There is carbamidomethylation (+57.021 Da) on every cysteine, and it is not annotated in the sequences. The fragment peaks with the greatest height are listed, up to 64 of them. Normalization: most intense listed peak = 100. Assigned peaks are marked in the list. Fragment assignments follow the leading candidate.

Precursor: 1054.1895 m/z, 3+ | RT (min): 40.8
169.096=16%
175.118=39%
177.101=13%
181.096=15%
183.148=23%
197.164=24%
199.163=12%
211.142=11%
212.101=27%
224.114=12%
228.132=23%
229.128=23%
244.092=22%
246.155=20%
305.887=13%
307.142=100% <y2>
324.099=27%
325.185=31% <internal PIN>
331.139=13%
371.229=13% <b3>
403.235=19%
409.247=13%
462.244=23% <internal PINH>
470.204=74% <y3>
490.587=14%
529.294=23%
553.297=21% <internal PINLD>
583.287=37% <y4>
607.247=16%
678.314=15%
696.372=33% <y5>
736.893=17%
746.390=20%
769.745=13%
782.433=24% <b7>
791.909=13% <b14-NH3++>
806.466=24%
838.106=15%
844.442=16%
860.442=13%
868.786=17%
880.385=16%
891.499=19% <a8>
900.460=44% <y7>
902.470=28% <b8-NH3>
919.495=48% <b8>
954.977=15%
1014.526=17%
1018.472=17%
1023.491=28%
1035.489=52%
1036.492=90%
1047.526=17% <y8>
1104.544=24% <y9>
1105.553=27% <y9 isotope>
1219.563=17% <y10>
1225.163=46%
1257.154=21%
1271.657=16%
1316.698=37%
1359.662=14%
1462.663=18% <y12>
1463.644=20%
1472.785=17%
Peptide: KIESPINHPINLDQVDQDGFGFLLYCK, strong
Modified residues: only the fixed ones; Chemical formula: C143H218N36O43S; Calculated monoisotopic mass: 3159.5699 Da; Share of listed intensity explained: 39%; Backbone bonds with an ion: 12 of 26; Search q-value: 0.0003; From protein: Uncharacterized protein (Fjoh_4548, A5FB69); Taxon: Flavobacterium johnsoniae

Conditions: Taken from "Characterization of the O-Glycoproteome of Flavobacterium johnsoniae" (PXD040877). The sample material stems from Flavobacterium johnsoniae UW101. The sample: strain: UW101; material: soluble fraction; extract: SDS-PAGE gel bands, trypsin digest. The proteins were cleaved with trypsin. The data come from Orbitrap Fusion Lumos.